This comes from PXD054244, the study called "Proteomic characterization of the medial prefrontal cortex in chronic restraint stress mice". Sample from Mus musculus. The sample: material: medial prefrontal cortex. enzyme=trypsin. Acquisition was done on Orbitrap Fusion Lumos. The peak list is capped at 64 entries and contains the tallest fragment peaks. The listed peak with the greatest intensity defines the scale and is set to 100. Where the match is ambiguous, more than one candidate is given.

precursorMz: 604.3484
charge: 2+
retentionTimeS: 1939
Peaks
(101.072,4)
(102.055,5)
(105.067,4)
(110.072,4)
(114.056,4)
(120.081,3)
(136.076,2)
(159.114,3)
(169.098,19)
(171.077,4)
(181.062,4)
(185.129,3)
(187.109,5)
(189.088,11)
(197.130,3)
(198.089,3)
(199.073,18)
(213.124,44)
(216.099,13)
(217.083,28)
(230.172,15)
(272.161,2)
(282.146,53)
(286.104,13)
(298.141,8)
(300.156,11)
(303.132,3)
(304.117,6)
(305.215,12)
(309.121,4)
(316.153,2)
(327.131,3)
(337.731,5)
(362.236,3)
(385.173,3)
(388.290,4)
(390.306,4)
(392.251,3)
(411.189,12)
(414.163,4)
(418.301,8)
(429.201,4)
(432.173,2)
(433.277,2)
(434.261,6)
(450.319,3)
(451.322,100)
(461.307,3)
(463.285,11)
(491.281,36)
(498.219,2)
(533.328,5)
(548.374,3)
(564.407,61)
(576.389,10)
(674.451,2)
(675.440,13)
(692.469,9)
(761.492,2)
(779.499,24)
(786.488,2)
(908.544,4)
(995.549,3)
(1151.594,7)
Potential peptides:
* [+42.0106]-AVSESQLK[+304.2071] (confident, 99%)
Monoisotopic mass: 1206.6781 Da | Explained intensity: 75% | Cleavages seen: 7 of 7 | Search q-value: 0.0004 | Observed mass: 1206.682 Da
Ions assigned:
101.072  Imm-Q
102.055  Imm-E
114.056  b1
159.114  internal-VS-CO
169.098  internal-VS-H2O
185.129  a2
187.109  internal-VS
189.088  internal-SE-CO
198.089  internal-SQ-H2O
199.073  internal-SE-H2O
213.124  b2
216.099  internal-SQ
217.083  internal-SE
272.161  a3
282.146  b3-H2O
286.104  internal-SES-H2O
298.141  internal-VSE-H2O
300.156  b3
304.117  internal-SES
305.215  whole tag
316.153  internal-VSE
411.189  b4-H2O
429.201  b4
432.173  internal-SESQ
451.322  y1
498.219  b5-H2O
564.407  y2
674.451  y3-H2O
675.440  y3-NH3
692.469  y3
761.492  y4-H2O
779.499  y4
908.544  y5